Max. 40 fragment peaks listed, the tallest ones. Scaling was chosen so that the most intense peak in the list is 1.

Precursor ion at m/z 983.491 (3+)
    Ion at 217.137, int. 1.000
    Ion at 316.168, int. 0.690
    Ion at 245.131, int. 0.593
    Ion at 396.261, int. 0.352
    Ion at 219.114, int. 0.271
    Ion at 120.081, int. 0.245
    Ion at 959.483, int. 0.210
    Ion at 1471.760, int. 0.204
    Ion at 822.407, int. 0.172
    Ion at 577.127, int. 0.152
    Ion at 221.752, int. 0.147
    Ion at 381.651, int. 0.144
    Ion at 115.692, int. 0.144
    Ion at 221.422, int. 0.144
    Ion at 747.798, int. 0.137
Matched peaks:
mz,ion
822.41,y8
1471.76,y14
245.13,b2
316.17,b3
217.14,a2
219.11,internal AF
120.08,imm F
Assignment: MIAFLASDEAEWITGQIIHSEGGFIRG
Conf.: 60%

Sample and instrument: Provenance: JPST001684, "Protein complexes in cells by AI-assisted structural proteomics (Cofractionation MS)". Derived from Bacillus subtilis subsp. subtilis str. 168. Recorded for this sample: strain: 168. The proteins had been digested by trypsin. Spectrometer: Q Exactive.